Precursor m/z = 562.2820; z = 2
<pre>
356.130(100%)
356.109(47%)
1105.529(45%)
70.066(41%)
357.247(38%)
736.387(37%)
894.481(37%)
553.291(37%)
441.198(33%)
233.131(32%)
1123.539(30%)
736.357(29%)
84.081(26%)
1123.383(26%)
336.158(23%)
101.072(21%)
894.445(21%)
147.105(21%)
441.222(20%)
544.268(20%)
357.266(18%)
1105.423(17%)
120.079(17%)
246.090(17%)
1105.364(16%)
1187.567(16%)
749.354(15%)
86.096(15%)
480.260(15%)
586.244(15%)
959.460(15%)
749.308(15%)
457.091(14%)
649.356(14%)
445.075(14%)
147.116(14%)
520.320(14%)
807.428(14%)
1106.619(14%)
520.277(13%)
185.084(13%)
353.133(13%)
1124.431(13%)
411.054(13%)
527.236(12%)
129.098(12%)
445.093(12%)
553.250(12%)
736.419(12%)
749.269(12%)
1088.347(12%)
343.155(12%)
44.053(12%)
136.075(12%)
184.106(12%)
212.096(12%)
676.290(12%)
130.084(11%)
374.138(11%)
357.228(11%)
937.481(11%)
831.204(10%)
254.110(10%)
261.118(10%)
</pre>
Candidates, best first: {"QTSASEYPIK": "99%"}
Mods: none | Calculated monoisotopic mass: 1122.5557 Da | Mass error: -5.6 ppm | Share of listed intensity explained: 29% | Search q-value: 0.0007 | Source protein: DNA gyrase subunit A (gyrA, A5VHF8) | Protein's organism: Limosilactobacillus reuteri | Observed mass: 1122.549 Da
Marked peaks:
<pre>
356.130(100%) <n/a>
356.109(47%) <n/a>
1105.529(45%) <n/a>
70.066(41%) <imm P>
357.247(38%) <y3>
736.387(37%) <y6>
894.481(37%) <n/a>
553.291(37%) <parent-H2O^2+>
441.198(33%) <n/a>
233.131(32%) <n/a>
1123.539(30%) <n/a>
736.357(29%) <n/a>
84.081(26%) <imm K-NH3>
1123.383(26%) <n/a>
336.158(23%) <n/a>
101.072(21%) <a1>
894.445(21%) <y8>
147.105(21%) <n/a>
441.222(20%) <n/a>
544.268(20%) <n/a>
357.266(18%) <n/a>
1105.423(17%) <n/a>
120.079(17%) <n/a>
246.090(17%) <n/a>
1105.364(16%) <n/a>
1187.567(16%) <n/a>
749.354(15%) <n/a>
86.096(15%) <imm L/I>
480.260(15%) <n/a>
586.244(15%) <b6-H2O>
959.460(15%) <b9-H2O>
749.308(15%) <b7-H2O>
457.091(14%) <n/a>
649.356(14%) <y5>
445.075(14%) <n/a>
147.116(14%) <y1>
520.320(14%) <y4>
807.428(14%) <y7>
1106.619(14%) <n/a>
520.277(13%) <n/a>
185.084(13%) <n/a>
353.133(13%) <n/a>
1124.431(13%) <n/a>
411.054(13%) <n/a>
527.236(12%) <n/a>
129.098(12%) <n/a>
445.093(12%) <n/a>
553.250(12%) <n/a>
736.419(12%) <n/a>
749.269(12%) <n/a>
1088.347(12%) <n/a>
343.155(12%) <n/a>
44.053(12%) <n/a>
136.075(12%) <imm Y>
184.106(12%) <n/a>
212.096(12%) <b2-H2O>
676.290(12%) <n/a>
130.084(11%) <y1-NH3>
374.138(11%) <n/a>
357.228(11%) <n/a>
937.481(11%) <n/a>
831.204(10%) <n/a>
254.110(10%) <n/a>
261.118(10%) <n/a>
</pre>

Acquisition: The study characterizes membrane vesicles shed by Lactobacillus species and compares the protein content of purified vesicles with that of the producing cell pellets. Vesicles and pellets were harvested at 60 h from anaerobic MRS cultures in biological triplicate and analysed by shotgun proteomics. Cells removed by repeated centrifugation and 0.45 µm filtration; vesicles pelleted by ultracentrifugation. Pellets lysed by pressure in n-propanol/ammonium bicarbonate; pressure-cycling trypsin digestion; C18 nano-LC 180 min gradient, TripleTOF 5600 data-dependent MS/MS. Recorded for this sample: organism: Lactobacillus reuteri; strain: ATCC 23272; material: cell pellet; time: 60 h growth; medium: MRS broth, anaerobic. Digested with trypsin. The peptides were measured on TripleTOF 5600.